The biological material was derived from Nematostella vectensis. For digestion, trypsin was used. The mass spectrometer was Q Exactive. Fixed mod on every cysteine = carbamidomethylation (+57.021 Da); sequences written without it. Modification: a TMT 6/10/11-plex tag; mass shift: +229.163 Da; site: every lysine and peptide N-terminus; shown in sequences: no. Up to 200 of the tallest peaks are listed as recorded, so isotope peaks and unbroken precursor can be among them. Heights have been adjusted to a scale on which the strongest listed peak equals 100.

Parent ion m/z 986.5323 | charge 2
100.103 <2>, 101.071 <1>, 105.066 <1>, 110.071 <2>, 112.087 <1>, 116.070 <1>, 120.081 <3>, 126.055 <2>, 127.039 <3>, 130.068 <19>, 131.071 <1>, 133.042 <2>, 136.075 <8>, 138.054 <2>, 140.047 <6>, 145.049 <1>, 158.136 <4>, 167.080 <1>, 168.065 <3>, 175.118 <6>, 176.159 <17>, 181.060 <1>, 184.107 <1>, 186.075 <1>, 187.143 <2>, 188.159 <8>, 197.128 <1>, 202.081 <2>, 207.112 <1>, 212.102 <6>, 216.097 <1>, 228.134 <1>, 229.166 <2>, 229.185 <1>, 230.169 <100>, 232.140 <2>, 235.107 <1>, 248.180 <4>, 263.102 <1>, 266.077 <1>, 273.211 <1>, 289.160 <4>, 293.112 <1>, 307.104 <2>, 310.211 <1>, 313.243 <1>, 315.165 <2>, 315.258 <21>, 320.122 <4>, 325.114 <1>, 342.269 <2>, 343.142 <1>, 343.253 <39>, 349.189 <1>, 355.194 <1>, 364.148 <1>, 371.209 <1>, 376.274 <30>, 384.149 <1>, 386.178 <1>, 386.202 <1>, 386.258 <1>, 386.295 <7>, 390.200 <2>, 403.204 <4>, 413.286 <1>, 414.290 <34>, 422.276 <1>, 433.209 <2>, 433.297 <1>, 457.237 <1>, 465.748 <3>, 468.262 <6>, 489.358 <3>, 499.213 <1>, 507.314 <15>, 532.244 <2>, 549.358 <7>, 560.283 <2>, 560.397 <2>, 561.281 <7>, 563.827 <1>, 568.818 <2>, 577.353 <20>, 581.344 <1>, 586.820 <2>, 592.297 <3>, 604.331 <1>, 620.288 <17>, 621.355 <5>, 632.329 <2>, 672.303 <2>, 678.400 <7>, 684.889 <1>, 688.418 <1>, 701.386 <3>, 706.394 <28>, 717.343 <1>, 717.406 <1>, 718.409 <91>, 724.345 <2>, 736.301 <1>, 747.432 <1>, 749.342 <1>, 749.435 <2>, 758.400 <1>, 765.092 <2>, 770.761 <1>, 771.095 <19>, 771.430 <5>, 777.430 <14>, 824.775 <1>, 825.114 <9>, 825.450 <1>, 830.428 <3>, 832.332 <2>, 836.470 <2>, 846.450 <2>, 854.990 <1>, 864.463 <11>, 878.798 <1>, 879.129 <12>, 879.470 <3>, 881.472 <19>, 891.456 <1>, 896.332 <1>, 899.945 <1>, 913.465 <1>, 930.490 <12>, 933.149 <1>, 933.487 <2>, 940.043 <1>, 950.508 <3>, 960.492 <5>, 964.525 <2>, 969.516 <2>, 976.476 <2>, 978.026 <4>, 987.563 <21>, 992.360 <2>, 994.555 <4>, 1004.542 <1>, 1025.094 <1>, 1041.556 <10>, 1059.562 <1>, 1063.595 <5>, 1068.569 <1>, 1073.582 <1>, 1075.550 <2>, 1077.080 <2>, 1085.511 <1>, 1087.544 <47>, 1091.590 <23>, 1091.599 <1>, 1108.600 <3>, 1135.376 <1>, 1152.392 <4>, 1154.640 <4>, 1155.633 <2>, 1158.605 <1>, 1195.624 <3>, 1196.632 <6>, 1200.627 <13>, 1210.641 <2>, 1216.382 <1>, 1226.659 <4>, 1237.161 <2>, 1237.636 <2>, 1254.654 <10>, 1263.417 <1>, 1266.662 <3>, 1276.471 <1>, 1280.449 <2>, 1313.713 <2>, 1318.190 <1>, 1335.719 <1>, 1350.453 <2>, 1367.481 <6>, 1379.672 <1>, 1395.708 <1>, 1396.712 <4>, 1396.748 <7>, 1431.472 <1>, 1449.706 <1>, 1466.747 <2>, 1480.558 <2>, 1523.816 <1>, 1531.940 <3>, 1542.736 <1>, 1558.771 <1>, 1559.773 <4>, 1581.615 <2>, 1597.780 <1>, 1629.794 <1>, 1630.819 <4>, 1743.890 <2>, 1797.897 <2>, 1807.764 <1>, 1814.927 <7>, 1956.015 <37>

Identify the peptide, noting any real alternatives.
LAYEASNLYPNMK 99%

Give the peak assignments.
376.274 -> y1; 507.314 -> y2; 621.355 -> y3; 718.409 -> y4; 881.472 -> y5; 994.555 -> y6; 1108.600 -> y7; 1195.624 -> y8; 1266.662 -> y9; 1395.708 -> y10; 1558.771 -> y11; 1629.794 -> y12; 343.253 -> b1; 414.290 -> b2; 577.353 -> b3; 706.394 -> b4; 777.430 -> b5; 864.463 -> b6; 1091.590 -> b8; 1254.654 -> b9; 604.331 -> y3-NH3; 701.386 -> y4-NH3; 846.450 -> b6-H2O; 960.492 -> b7-H2O; 1073.582 -> b8-H2O; 315.258 -> a1; 386.295 -> a2; 549.358 -> a3; 678.400 -> a4; 749.435 -> a5; 836.470 -> a6; 1063.595 -> a8; 1226.659 -> a9; 184.107 -> int PN-CO; 202.081 -> int SN; 207.112 -> int AY-CO; 212.102 -> int PN; 228.134 -> int NL; 235.107 -> int AY; 293.112 -> int YE; 315.165 -> int SNL; 343.142 -> int PNM; 364.148 -> int AYE; 386.202 -> int ASNL; 136.075 -> immonium Y; 230.169 -> intact tag

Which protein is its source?
Acetylserotonin O-methyltransferase (NEMVEDRAFT_v1g149524, A7T7Y8), residues 8 to 20.